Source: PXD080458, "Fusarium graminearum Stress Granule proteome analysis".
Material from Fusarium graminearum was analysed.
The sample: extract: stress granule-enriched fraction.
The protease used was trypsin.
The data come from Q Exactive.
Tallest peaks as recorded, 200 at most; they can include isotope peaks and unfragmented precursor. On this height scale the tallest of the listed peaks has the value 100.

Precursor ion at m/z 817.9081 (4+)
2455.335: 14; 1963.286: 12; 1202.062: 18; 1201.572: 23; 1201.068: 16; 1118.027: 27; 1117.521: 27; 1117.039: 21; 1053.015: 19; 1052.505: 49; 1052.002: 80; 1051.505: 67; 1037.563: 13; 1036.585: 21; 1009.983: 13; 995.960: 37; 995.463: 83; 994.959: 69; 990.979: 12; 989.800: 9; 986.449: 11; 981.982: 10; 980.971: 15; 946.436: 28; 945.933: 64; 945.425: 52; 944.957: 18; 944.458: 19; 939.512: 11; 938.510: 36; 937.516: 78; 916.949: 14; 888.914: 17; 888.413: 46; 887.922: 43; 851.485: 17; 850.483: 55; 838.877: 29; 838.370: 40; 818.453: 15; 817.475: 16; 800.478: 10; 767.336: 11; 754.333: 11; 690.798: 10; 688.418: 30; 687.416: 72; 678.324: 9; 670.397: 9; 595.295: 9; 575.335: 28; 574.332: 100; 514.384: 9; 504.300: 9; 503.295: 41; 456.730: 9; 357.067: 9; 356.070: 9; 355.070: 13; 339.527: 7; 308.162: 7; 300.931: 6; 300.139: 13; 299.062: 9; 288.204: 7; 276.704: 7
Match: VDPSQIEHDFNNHIQDVLMVSYLANTIR, probability 0.90
Mods: none | Error: +1.5 ppm | Bonds covered: 12 of 27 | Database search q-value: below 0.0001 | Source protein: Eukaryotic translation initiation factor 3 subunit F (FUG_LOCUS35227, A0A2H3FKM3) | Location: 269-296 | Species: Gibberella zeae | Precursor neutral mass: 3267.603 Da | Residues the ladder does not order: V1-H13, I14-Q15, N25-T26, I27-R28
Explained peaks:
- y2, 288.204
- y4, 503.295
- y5, 574.332
- y6, 687.416
- y7, 850.483
- y8, 937.516
- y9, 1036.585
- b13^2, 767.336
- b15^2, 887.922
- b16^2, 945.425
- b17^2, 994.959
- b18^2, 1051.505
- b19^2, 1117.039
- y6-NH3, 670.397
- b17-NH3^2, 986.449
- b21-H2O^2, 1201.068
- y4+i, 504.300
- y5+i, 575.335
- y6+i, 688.418
- y7+i, 851.485
- b16^2+i, 945.933
- b16^2+2i, 946.436
- b17^2+i, 995.463
- b17^2+2i, 995.960
- b18^2+i, 1052.002
- b18^2+2i, 1052.505
- b18^2+3i, 1053.015
- b21-H2O^2+i, 1201.572